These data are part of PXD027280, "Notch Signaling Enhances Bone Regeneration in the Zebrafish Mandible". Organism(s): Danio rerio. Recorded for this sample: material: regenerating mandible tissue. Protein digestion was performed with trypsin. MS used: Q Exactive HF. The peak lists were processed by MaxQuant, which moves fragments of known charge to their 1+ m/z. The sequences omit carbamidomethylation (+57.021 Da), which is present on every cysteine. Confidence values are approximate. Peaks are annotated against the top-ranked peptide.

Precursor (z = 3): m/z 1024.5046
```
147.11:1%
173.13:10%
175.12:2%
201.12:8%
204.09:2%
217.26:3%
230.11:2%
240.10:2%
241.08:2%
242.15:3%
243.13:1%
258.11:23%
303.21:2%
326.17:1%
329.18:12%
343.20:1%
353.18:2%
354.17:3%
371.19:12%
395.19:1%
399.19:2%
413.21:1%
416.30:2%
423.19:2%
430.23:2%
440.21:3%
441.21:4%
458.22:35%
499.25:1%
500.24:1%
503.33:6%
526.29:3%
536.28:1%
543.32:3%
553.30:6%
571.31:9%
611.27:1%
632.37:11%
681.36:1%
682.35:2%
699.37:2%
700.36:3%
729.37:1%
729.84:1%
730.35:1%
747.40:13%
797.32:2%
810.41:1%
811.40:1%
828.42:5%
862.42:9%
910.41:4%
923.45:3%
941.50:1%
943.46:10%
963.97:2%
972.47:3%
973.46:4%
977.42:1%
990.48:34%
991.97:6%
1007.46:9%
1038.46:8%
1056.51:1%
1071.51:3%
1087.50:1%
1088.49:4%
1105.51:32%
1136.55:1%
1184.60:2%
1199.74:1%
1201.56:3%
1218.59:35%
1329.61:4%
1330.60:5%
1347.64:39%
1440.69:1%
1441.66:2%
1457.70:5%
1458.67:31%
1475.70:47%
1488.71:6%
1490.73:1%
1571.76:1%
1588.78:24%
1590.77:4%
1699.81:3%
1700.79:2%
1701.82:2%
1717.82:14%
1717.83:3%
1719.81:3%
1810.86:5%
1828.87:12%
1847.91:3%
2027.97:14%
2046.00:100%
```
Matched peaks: 175.12 is y1, 230.11 is a2, 240.10 is b2-H2O, 241.08 is b2-NH3, 258.11 is b2, 430.23 is a4, 440.21 is b4-H2O, 441.21 is b4-NH3, 458.22 is b4, 543.32 is a5, 553.30 is b5-H2O, 571.31 is b5, 1440.69 is b25-NH3²⁺
What it could be:
#1 QESLIGSLRERNYNTEQEM[Oxidation]ISITSTR (long shot, 20%)
#2 [Carbamyl]-LESDLVQIQGEVEDTVQEARNAEEKAK (long shot, 10%)
#3 something unlisted (likely, 70%)
More than one sequence is compatible with the scan.